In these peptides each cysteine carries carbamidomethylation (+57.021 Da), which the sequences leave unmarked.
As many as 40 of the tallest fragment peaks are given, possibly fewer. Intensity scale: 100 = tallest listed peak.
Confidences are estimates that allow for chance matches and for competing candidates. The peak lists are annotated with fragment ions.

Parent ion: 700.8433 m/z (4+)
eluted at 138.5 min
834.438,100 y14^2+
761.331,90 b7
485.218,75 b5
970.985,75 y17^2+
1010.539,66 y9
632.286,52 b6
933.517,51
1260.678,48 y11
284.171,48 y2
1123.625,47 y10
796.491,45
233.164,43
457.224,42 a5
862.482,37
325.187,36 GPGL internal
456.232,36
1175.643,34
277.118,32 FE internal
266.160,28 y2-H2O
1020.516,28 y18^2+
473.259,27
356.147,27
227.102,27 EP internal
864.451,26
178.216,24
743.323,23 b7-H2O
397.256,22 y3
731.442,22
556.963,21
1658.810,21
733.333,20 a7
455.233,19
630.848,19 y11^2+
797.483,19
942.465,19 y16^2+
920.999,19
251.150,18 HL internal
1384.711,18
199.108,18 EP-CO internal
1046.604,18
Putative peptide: CGPGLFEVGSEPFYHLFD[Dehydrated]GQALLHK [35%]
Observed mass: 2799.344 Da

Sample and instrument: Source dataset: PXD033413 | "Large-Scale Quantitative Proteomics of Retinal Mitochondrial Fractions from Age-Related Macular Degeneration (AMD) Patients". The sample material stems from Homo sapiens. The sample: material: retinal pigment epithelium, organelle-enriched fraction; clinical group: early AMD (Minnesota Grading System stage 2). Digestion was done with trypsin. Analysis was carried out on Orbitrap Fusion Lumos.